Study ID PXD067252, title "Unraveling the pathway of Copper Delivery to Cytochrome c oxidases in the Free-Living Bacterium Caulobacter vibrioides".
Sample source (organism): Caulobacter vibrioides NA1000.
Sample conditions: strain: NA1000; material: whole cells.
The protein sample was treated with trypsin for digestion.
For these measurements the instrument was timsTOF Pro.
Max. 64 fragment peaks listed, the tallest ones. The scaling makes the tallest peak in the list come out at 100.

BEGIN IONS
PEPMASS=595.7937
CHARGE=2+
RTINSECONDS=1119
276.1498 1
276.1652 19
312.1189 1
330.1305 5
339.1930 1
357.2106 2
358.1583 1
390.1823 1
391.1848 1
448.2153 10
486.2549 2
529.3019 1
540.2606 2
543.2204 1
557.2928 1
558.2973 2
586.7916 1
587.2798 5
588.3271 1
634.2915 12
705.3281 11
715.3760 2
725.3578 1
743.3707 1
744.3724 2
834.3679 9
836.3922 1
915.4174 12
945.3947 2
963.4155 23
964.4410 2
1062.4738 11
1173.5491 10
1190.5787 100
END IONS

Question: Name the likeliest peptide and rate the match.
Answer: KVEEAWGDTR (confidence 99%)

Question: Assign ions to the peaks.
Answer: 276.1652 [y2]; 448.2153 [y4]; 634.2915 [y5]; 705.3281 [y6]; 834.3679 [y7]; 963.4155 [y8]; 1062.4738 [y9]; 357.2106 [b3]; 486.2549 [b4]; 557.2928 [b5]; 743.3707 [b6]; 915.4174 [b8]; 945.3947 [y8-H2O]; 540.2606 [b5-NH3]; 725.3578 [b6-H2O]; 715.3760 [a6]; 586.7916 [prec-H2O++]; 587.2798 [prec-NH3++]; 1190.5787 [prec]; 312.1189 [int(EEA-H2O)]; 330.1305 [int(EEA)]; 358.1583 [int(VEE)]

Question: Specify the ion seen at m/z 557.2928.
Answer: m/z 557.2928, ion b5, the first 5 residues (KVEEA), charge 1+.